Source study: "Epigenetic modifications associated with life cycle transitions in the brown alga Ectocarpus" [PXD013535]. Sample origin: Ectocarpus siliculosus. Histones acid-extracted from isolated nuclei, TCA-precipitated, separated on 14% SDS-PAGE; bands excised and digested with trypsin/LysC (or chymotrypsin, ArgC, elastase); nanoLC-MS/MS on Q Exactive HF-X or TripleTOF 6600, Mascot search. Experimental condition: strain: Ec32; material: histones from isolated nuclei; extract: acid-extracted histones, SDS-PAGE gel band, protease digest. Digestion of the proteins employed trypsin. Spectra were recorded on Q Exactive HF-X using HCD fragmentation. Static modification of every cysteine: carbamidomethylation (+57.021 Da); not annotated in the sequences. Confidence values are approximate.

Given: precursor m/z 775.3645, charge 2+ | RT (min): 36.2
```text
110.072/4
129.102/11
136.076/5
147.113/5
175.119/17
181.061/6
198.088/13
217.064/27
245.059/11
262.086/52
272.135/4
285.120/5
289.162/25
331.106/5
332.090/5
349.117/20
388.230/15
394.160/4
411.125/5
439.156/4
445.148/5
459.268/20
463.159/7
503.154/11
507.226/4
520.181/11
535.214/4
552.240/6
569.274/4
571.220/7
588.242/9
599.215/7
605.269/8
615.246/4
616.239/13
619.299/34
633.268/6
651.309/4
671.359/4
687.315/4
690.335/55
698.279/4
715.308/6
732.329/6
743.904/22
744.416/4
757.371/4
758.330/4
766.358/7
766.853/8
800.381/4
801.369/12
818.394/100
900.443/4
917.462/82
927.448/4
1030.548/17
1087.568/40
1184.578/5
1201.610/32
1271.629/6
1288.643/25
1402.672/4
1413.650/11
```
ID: M[+15.9949]NSNGLVQACAVNR (confidence 99%)
Theoretical neutral mass: 1548.7137 Da
Precursor mass error: +0.5 ppm
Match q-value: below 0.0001
Source protein: Voltage dependent anion channel (VDAC, D8LG27)
Residues: 278-291
Stretches of unproven order: M1-N2
Marked peaks:
```text
110.072/4 "none"
129.102/11 "none"
136.076/5 "none"
147.113/5 "none"
175.119/17 "y1"
181.061/6 "none"
198.088/13 "b2-CH4SO"
217.064/27 "none"
245.059/11 "b2-NH3"
262.086/52 "b2"
272.135/4 "y2-NH3"
285.120/5 "b3-CH4SO"
289.162/25 "y2"
331.106/5 "b3-H2O"
332.090/5 "b3-NH3"
349.117/20 "b3"
388.230/15 "y3"
394.160/4 "none"
411.125/5 "none"
439.156/4 "none"
445.148/5 "b4-H2O"
459.268/20 "y4"
463.159/7 "b4"
503.154/11 "b5-NH3"
507.226/4 "none"
520.181/11 "b5"
535.214/4 "none"
552.240/6 "none"
569.274/4 "none"
571.220/7 "none"
588.242/9 "none"
599.215/7 "none"
605.269/8 "a6"
615.246/4 "none"
616.239/13 "b6-NH3"
619.299/34 "y5"
633.268/6 "b6"
651.309/4 "none"
671.359/4 "none"
687.315/4 "none"
690.335/55 "y6"
698.279/4 "none"
715.308/6 "b7-NH3"
732.329/6 "b7"
743.904/22 "none"
744.416/4 "none"
757.371/4 "none"
758.330/4 "none"
766.358/7 "p-H2O^2"
766.853/8 "p-NH3^2"
800.381/4 "none"
801.369/12 "y7-NH3"
818.394/100 "y7"
900.443/4 "y8-NH3"
917.462/82 "y8"
927.448/4 "none"
1030.548/17 "y9"
1087.568/40 "y10"
1184.578/5 "y11-NH3"
1201.610/32 "y11"
1271.629/6 "none"
1288.643/25 "y12"
1402.672/4 "none"
1413.650/11 "none"
```